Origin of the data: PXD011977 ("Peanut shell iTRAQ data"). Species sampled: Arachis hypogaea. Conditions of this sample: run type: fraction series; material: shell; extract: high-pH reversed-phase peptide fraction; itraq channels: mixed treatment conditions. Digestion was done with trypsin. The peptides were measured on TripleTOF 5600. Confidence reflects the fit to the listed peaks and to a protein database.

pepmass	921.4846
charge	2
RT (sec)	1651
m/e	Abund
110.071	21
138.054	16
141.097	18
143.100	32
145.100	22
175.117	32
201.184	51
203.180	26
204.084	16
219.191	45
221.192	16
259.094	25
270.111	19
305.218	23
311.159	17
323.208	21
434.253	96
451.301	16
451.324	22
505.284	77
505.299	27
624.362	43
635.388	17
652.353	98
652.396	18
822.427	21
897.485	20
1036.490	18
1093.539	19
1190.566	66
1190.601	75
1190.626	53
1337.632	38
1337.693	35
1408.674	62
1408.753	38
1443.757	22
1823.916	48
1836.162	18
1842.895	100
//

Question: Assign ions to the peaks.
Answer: b3 = 652.353; b1 = 434.253; y10 = 1190.601; y12 = 1408.674; a3 = 624.362; y1 = 175.117; b2 = 505.299; b10 = 1443.757; y6 = 822.427; immonium H = 110.071; y9 = 1093.539

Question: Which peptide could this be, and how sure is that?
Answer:
- [+304.2054]-EAFPGDVFYLHSR	high

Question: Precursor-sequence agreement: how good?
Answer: The calculated m/z is 921.4780, so the error is +7.1 ppm.

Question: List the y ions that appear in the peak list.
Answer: y1, y6, y9, y10 and y12.